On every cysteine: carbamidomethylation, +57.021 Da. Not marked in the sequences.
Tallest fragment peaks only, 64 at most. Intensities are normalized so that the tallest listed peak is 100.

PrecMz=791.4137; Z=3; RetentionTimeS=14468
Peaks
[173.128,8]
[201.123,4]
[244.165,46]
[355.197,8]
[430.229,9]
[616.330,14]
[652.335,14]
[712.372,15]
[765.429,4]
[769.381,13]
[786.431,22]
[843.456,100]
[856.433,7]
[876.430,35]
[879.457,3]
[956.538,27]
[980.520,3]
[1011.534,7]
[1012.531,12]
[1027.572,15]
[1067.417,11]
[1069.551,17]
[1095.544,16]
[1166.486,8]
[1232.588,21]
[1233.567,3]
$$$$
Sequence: SLEGLENIGFDGLAIGGLSVGEPK
Chance of being right: 90%
Modified residues: none | Theoretical neutral mass: 2371.2271 Da | Precursor error: -3.3 ppm | Bonds covered: 10 of 23 | From protein: Queuine tRNA-ribosyltransferase (tgt, Q88PL7) | Protein positions: 196-219 | Taxon: Pseudomonas putida | Measured neutral mass: 2371.219 Da
Peak labels: a2 173.128 | b2 201.123 | y2 244.165 | y3-H2O 355.197 | y4 430.229 | y6 616.330 | y8 786.431 | y9 843.456 | b8 856.433 | y10 956.538 | y11 1027.572 | b12 1232.588
Likely also present: MKDDEWFDVIDTNLNSLYR, charge 3, m/z 792.04; its peaks: y8 980.520 | b8 1067.417 | y9 1095.544 | b9 1166.486

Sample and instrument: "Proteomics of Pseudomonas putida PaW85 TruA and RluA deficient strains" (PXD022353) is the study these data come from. The sample was obtained from Pseudomonas putida KT2440. Conditions of this sample: strain: PaW85 (KT2440 isogenic); material: whole cells; genotype: wild type; medium: M9 glucose + casamino acids; time: mid-log phase. Proteolysis was carried out with trypsin. Data were collected on LTQ Orbitrap XL.